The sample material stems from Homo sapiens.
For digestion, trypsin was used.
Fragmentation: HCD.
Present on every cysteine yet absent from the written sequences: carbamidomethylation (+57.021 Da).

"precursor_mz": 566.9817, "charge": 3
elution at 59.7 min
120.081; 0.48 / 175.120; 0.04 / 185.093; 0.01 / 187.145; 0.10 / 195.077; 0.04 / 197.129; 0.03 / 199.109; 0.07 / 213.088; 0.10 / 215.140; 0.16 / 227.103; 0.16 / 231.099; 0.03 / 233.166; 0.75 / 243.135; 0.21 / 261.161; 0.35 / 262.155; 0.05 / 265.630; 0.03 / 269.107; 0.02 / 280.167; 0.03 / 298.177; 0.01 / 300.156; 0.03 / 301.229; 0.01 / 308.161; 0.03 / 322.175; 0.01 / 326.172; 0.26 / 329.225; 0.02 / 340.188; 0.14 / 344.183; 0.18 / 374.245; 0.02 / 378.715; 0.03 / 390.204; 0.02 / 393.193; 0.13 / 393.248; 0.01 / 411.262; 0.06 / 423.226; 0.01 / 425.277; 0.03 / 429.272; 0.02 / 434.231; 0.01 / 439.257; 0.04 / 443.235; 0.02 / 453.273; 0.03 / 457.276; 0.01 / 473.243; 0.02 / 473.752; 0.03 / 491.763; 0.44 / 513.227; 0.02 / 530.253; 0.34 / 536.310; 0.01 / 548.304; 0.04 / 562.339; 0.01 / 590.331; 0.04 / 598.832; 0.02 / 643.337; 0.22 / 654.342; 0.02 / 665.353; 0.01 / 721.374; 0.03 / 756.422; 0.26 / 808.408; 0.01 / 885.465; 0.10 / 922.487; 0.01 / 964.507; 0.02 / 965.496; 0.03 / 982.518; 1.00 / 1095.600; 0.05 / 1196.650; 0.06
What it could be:
  LFLETLPELLHMSR (confidence 99%)
Molecular formula: C78H127N19O21S | Precursor error: +3.4 ppm | Share of listed intensity explained: 93% | From protein: Acetylcholine receptor subunit delta (CHRND, Q07001) | Position in protein: 350-363
Ions assigned: 120.081 -> imm. F; 175.120 -> y1; 187.145 -> int. TL-CO; 197.129 -> int. TL-H2O; 199.109 -> int. PE-CO; 213.088 -> int. ET-H2O; 215.140 -> int. TL; 227.103 -> int. PE; 231.099 -> int. ET; 233.166 -> a2; 243.135 -> int. LE; 261.161 -> b2; 262.155 -> y2; 265.630 -> y4++; 269.107 -> int. HM; 322.175 -> y5++; 326.172 -> int. LET-H2O; 340.188 -> int. LPE; 344.183 -> int. LET; 374.245 -> b3; 378.715 -> y6++; 390.204 -> int. FLE; 393.193 -> y3; 434.231 -> y7-H2O++; 443.235 -> y7++; 453.273 -> int. LPEL; 491.763 -> y8++; 513.227 -> y4-NH3; 530.253 -> y4; 548.304 -> y9++; 590.331 -> int. PELLH; 598.832 -> y10++; 643.337 -> y5; 654.342 -> y11-H2O++; 721.374 -> int. PELLHM; 756.422 -> y6; 885.465 -> y7; 964.507 -> y8-H2O; 965.496 -> y8-NH3; 982.518 -> y8; 1095.600 -> y9; 1196.650 -> y10